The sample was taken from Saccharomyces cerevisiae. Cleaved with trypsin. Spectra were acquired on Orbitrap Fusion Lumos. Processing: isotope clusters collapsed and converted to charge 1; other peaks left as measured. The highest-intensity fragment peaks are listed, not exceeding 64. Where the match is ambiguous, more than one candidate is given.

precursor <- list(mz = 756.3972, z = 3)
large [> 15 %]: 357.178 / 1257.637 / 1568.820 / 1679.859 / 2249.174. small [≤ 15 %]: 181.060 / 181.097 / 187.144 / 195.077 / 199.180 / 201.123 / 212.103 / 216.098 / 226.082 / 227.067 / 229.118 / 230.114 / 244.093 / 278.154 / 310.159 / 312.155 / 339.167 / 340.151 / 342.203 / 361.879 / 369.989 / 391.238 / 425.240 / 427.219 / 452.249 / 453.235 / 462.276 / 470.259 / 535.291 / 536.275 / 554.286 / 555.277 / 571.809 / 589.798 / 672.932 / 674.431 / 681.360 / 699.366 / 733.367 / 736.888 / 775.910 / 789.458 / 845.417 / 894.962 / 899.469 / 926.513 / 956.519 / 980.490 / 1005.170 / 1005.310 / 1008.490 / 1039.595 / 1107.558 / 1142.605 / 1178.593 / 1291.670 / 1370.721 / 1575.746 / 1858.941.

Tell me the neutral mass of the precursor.
2266.170 Da, calculated as (m/z − 1.00728) × 3.

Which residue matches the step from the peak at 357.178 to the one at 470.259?
A gap of 113.081 fits leucine or isoleucine (L/I), residue mass 113.084.

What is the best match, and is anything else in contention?
QDLLTQPTIDCLHDLVALMK
Probability correct: 99%

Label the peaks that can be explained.
int(DL-CO) 201.123; int(TQ-H2O) 212.103; a2+ 216.098; b2-H2O+ 226.082; b2-NH3+ 227.067; int(DL) 229.118; int(TQ) 230.114; b2+ 244.093; y2+ 278.154; b3-H2O+ 339.167; b3-NH3+ 340.151; int(DLL) 342.203; b3+ 357.178; y3+ 391.238; int(PTID) 427.219; b4-H2O+ 452.249; b4-NH3+ 453.235; y4+ 462.276; b4+ 470.259; b5-NH3+ 554.286; y10++ 571.809; y6+ 674.431; b6-H2O+ 681.360; b6+ 699.366; y14-H2O++ 775.910; y7+ 789.458; b15-NH3++ 845.417; y16++ 899.469; y8+ 926.513; y9+ 1039.595; y10+ 1142.605; y11+ 1257.637; y12+ 1370.721; y14+ 1568.820; b14-H2O+ 1575.746; y15-NH3+ 1679.859; b17-H2O+ 1858.941